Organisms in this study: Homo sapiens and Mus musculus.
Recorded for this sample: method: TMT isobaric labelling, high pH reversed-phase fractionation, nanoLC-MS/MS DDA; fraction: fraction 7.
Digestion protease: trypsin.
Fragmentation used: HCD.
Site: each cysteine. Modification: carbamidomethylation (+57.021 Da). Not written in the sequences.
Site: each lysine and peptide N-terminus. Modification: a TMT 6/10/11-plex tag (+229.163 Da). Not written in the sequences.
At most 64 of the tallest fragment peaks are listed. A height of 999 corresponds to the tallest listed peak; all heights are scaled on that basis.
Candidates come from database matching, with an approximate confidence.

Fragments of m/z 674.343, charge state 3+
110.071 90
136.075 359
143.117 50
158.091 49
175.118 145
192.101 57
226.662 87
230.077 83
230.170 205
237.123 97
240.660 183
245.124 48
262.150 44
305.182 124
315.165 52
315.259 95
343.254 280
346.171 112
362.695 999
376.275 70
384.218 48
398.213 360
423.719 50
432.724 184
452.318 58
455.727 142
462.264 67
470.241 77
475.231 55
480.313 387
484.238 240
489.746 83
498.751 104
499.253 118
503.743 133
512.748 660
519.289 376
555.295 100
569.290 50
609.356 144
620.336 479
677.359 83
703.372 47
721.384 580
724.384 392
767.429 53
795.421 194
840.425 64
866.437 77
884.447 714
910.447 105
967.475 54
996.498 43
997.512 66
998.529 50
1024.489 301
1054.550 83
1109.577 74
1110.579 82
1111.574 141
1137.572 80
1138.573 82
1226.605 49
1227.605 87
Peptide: IHEDAN[+0.9840]GGIYTTGVTSR (confident)
Intensity explained: 86% | Bonds covered: 15 of 16 | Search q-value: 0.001 | Precursor neutral mass: 2020.007 Da | Residues the ladder does not order: V14-T15
Annotated peaks:
  175.118 y1
  262.150 y2
  462.264 y4
  519.289 y5
  620.336 y6
  721.384 y7
  884.447 y8
  1054.550 y10
  1111.574 y11
  1226.605 y12
  343.254 b1
  480.313 b2
  240.660 b2(2+)
  609.356 b3
  305.182 b3(2+)
  724.384 b4
  362.695 b4(2+)
  795.421 b5
  398.213 b5(2+)
  910.447 b6
  455.727 b6(2+)
  967.475 b7
  484.238 b7(2+)
  1024.489 b8
  512.748 b8(2+)
  1137.572 b9
  569.290 b9(2+)
  158.091 y1-NH3
  245.124 y2-NH3
  346.171 y3-NH3
  703.372 y7-H2O
  866.437 y8-H2O
  475.231 b7-H2O(2+)
  503.743 b8-H2O(2+)
  315.259 a1
  452.318 a2
  767.429 a5
  996.498 a8
  1109.577 a9
  230.077 N[+0.9840]GG internal
  110.071 immonium H
  136.075 immonium Y
  230.170 whole tag
  1110.579 a9+i
  1138.573 b9+i